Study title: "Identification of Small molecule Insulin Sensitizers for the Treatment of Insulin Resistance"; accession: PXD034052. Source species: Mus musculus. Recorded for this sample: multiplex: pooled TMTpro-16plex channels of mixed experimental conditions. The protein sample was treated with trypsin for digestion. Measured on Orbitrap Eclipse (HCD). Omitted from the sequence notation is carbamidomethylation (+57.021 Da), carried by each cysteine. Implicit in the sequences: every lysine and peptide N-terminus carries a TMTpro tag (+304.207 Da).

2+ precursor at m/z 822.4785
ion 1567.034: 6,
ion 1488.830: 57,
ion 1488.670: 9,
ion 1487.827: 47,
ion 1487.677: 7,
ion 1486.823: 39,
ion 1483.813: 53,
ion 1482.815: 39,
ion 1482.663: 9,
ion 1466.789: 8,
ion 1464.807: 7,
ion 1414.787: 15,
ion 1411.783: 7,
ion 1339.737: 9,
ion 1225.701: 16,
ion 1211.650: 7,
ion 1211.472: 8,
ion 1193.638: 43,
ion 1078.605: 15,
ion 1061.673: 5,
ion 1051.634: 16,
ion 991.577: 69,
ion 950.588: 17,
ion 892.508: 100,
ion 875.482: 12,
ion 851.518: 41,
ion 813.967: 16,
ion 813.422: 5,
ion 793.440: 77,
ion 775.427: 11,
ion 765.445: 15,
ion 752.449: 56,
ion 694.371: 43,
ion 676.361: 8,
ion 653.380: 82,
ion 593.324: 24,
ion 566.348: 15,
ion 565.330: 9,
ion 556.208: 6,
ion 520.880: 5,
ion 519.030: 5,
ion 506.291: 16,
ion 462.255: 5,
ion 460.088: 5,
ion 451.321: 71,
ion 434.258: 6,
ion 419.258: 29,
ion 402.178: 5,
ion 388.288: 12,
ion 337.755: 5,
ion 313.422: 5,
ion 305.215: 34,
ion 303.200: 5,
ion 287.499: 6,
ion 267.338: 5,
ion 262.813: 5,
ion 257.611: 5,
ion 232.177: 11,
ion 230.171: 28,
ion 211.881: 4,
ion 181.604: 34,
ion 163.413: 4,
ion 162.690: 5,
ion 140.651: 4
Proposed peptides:
1) NSSTVVVSDK (confidence 0.99)
Elemental formula: C58[13C]14H124N14[15N]4O24
Calculated mass: 1642.9387 Da
Mass error: +2.3 ppm
Backbone bonds with an ion: 9 of 9
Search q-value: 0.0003
From protein: Serine/threonine-protein phosphatase 1 regulatory subunit 10 (Ppp1r10, Q80W00)
Taxon: Mus musculus
Measured neutral mass: 1642.942 Da
Assigned peaks:
305.22  intact tag
419.26  b1
451.32  y1
506.29  b2
565.33  a3
566.35  y2
593.32  b3
653.38  y3
676.36  b4-H2O
694.37  b4
752.45  y4
765.45  a5
775.43  b5-H2O
793.44  b5
813.97  prec-NH3++
851.52  y5
875.48  b6-NH3
892.51  b6
950.59  y6
991.58  b7
1051.63  y7
1078.61  b8
1193.64  b9
1225.70  y9